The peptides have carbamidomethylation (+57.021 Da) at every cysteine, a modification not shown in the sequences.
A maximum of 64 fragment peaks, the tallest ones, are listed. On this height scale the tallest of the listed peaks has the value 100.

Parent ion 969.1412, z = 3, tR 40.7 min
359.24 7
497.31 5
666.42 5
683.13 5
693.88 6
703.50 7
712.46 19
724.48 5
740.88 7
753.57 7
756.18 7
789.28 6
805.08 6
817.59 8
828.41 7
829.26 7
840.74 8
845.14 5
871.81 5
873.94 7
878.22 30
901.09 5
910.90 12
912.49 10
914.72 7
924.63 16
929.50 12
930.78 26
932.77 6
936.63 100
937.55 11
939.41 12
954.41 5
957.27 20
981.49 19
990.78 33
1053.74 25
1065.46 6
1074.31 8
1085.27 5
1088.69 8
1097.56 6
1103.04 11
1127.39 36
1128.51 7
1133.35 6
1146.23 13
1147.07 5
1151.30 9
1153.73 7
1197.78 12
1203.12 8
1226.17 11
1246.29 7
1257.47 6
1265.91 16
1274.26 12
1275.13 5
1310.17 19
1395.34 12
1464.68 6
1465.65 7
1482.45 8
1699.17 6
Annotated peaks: 1127.39 (y10) | 712.46 (y13²⁺) | 829.26 (y15²⁺) | 878.22 (y16²⁺) | 990.78 (y18²⁺) | 1074.31 (y19²⁺) | 1103.04 (y20²⁺) | 1146.23 (y21²⁺) | 1246.29 (y23²⁺) | 1310.17 (y25²⁺) | 873.94 (y25³⁺) | 1151.30 (b12) | 1395.34 (b14) | 1482.45 (b15) | 981.49 (y18-H2O²⁺) | 1053.74 (y20-H3PO4²⁺) | 1153.73 (y22-H3PO4²⁺) | 1133.35 (b12-H2O) | 805.08 (b17-H3PO4²⁺) | 840.74 (b18-H3PO4²⁺) | 1274.26 (b25²⁺ or y24²⁺) | 936.63 (precursor-H3PO4³⁺) | 1128.51 (y10 iso1)
Possible sequences:
1. TGQAGSLSGS[Phospho]PKPFSPQAPTPIMTKPDK (prob. 0.80)
2. TGQAGSLS[Phospho]GSPKPFSPQAPTPIMTKPDK (prob. 0.10)
3. TGQAGSLSGSPKPFS[Phospho]PQAPTPIMTKPDK (prob. 0.05)
The doubt is over which residue is modified.
From protein: Protein kinase C binding protein 1 (Zmynd8, Q80Y82) | Organism: Mus musculus

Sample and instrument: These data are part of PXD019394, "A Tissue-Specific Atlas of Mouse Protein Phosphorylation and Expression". Sample origin: Mus musculus. Sample details: run type: fraction series; material: testis; extract: phosphopeptides, SCX-IMAC enrichment; fraction: 10. Protein cleavage by trypsin. Mass spectrometer LTQ Orbitrap, fragmentation CID. Expect fragment mass errors of up to 0.5 m/z.